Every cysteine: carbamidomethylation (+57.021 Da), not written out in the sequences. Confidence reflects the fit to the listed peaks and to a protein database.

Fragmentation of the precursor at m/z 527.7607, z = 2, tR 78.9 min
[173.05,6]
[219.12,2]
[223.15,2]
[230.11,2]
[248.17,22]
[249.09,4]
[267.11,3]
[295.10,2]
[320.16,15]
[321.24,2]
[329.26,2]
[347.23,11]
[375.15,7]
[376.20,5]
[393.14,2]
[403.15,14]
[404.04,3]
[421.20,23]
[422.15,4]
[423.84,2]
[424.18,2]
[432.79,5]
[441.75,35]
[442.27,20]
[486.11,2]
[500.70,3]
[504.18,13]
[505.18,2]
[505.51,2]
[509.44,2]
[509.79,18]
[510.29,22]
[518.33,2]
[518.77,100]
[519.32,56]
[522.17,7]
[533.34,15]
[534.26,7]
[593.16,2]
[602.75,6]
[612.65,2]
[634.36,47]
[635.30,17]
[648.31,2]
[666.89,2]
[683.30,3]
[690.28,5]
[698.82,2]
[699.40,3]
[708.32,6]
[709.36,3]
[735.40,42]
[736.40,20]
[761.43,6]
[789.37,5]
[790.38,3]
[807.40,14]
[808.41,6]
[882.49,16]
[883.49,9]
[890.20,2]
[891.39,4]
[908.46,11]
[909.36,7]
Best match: GDFTTWVTK
Confidence: 0.99
Elemental formula: C49H71N11O15 | Calculated monoisotopic mass: 1053.5131 Da | Error: -5.9 ppm | Intensity explained: 71% | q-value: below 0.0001 | Protein match: ABC transporter domain-containing protein (AB1Y20_005877, A0AB34J0P1) | Taxon: Prymnesium parvum
Peaks accounted for:
[173.05,6] "b2"
[219.12,2] "?"
[223.15,2] "?"
[230.11,2] "?"
[248.17,22] "y2"
[249.09,4] "?"
[267.11,3] "?"
[295.10,2] "?"
[320.16,15] "b3"
[321.24,2] "?"
[329.26,2] "y3-H2O"
[347.23,11] "y3"
[375.15,7] "?"
[376.20,5] "?"
[393.14,2] "?"
[403.15,14] "b4-H2O"
[404.04,3] "b4-H2O M+1"
[421.20,23] "b4"
[422.15,4] "b4 M+1"
[423.84,2] "?"
[424.18,2] "?"
[432.79,5] "?"
[441.75,35] "y7++"
[442.27,20] "?"
[486.11,2] "?"
[500.70,3] "?"
[504.18,13] "b5-H2O"
[505.18,2] "b5-H2O M+1"
[505.51,2] "?"
[509.44,2] "?"
[509.79,18] "?"
[510.29,22] "?"
[518.33,2] "?"
[518.77,100] "p-H2O++"
[519.32,56] "?"
[522.17,7] "b5"
[533.34,15] "y4"
[534.26,7] "y4 M+1"
[593.16,2] "?"
[602.75,6] "?"
[612.65,2] "?"
[634.36,47] "y5"
[635.30,17] "y5 M+1"
[648.31,2] "?"
[666.89,2] "?"
[683.30,3] "?"
[690.28,5] "b6-H2O"
[698.82,2] "?"
[699.40,3] "?"
[708.32,6] "b6"
[709.36,3] "b6 M+1"
[735.40,42] "y6"
[736.40,20] "y6 M+1"
[761.43,6] "?"
[789.37,5] "b7-H2O"
[790.38,3] "b7-H2O M+1"
[807.40,14] "b7"
[808.41,6] "b7 M+1"
[882.49,16] "y7"
[883.49,9] "y7 M+1"
[890.20,2] "?"
[891.39,4] "?"
[908.46,11] "b8"
[909.36,7] "b8 M+1"

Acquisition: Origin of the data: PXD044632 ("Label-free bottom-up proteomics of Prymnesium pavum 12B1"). Sample species: Prymnesium parvum. Conditions of this sample: strain: 12B1; material: lyophilized cell pellet; extract: tryptic peptides (urea/SDS lysate). The proteins underwent trypsin digestion. How were the spectra acquired? On Orbitrap Fusion, using CID. Expect fragment mass errors of up to 0.5 m/z.